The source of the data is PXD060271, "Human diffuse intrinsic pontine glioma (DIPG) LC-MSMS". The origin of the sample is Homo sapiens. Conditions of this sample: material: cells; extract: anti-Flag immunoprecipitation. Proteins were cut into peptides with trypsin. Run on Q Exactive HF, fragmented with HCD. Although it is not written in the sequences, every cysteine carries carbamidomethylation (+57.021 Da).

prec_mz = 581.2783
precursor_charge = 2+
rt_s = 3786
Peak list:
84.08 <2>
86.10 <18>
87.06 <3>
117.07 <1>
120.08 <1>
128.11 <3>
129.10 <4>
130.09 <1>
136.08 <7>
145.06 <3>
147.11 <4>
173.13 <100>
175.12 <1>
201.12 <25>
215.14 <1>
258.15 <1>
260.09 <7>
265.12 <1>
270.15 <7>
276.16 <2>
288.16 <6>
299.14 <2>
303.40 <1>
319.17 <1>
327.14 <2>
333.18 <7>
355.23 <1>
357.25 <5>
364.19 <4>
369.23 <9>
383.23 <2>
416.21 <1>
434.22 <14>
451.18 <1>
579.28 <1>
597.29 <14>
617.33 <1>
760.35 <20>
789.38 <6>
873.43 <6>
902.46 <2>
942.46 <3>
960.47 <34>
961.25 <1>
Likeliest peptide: SGDLGDMEPLK (probable)
Modified residues: none | Matched intensity: 16% | Backbone bonds with an ion: 6 of 10 | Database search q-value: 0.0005 | Protein: Catenin delta-1 (CTNND1, O60716) | Residues: 920-930 | Protein's organism: Homo sapiens | Measured neutral mass: 1160.542 Da | Order taken from the database: S1-G2, G5-D6, M7-E8, P9-L10
Fragment assignments: 84.08 (K-NH3 immonium), 86.10 (L/I immonium), 117.07 (a2+), 129.10 (y1-H2O+), 130.09 (y1-NH3+), 145.06 (b2+), 147.11 (y1+), 260.09 (b3+), 357.25 (y3+), 617.33 (y5+), 789.38 (y7+), 902.46 (y8+)